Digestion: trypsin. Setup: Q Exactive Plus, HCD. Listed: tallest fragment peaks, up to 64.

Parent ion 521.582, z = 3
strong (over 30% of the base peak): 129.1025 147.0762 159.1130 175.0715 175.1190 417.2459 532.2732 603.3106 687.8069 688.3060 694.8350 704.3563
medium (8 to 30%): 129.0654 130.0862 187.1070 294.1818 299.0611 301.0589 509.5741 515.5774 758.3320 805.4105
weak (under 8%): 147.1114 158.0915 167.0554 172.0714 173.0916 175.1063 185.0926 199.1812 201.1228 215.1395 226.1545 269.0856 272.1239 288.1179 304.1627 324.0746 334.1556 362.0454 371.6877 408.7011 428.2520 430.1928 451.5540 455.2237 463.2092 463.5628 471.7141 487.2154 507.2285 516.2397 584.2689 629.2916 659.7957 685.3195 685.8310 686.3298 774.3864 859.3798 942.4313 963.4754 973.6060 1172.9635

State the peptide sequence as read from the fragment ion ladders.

Precursor (3+) at m/z 521.582: neutral mass 1561.724 Da.

y ladder from the C-terminus, baseline water + proton = 19.018:
y1 175.1190: +156.1012 = R
y2 304.1627: +129.0437 = E
y3 417.2459: +113.0832 = L/I
y4 532.2732: +115.0273 = D
y5 603.3106: +71.0374 = A
y6 704.3563: +101.0457 = T
y7 805.4105: +101.0542 = T
The gap from the last y ion to the whole peptide (MH+) is 757.32, which corresponds to a gap, not read here

b series, N-terminal end first, starting from the mass of a proton (1.007):
b2 175.0715: +174.0642 = a mass that would fit S + S
b3 272.1239: +97.0524 = P
b(n) 629.2916: +357.1677 = a gap, not read here
b(n) 758.3320: +129.0404 = E
b(n) 859.3798: +101.0478 = T

The steps fix <174.0642>P<357.1677>ETTADLER, where a mass stands for residues that they leave open. Read L as L or I.

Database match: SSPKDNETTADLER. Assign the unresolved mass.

174.0642 Da is SS, whose residues add up to 174.064.
357.1677 Da is KDN, whose residues add up to 357.165.
The peptide's calculated mass is 1561.722 Da.

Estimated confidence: 0.99
Annotated peaks: y1 at 175.1190 | y2 at 304.1627 | y3 at 417.2459 | y4 at 532.2732 | y5 at 603.3106 | y6 at 704.3563 | y7 at 805.4105 | y12^2 at 694.8350 | y12^3 at 463.5628 | b2 at 175.0715 | b3 at 272.1239 | b6 at 629.2916 | b7 at 758.3320 | b8 at 859.3798 | b8^2 at 430.1928 | b10^2 at 516.2397 | y1-NH3 at 158.0915 | y12-H2O^2 at 685.8310 | y12-NH3^2 at 686.3298 | b9-H2O^2 at 471.7141 | b10-H2O^2 at 507.2285 | a2 at 147.0762 | precursor-H2O^3 at 515.5774 | int(TA) at 173.0916 | int(SP) at 185.0926 | int(PK) at 226.1545 | int(TAD) at 288.1179 | int(PKDN) at 455.2237 | int(KDNE) at 487.2154 | int(PKDNE) at 584.2689 | int(PKDNET) at 685.3195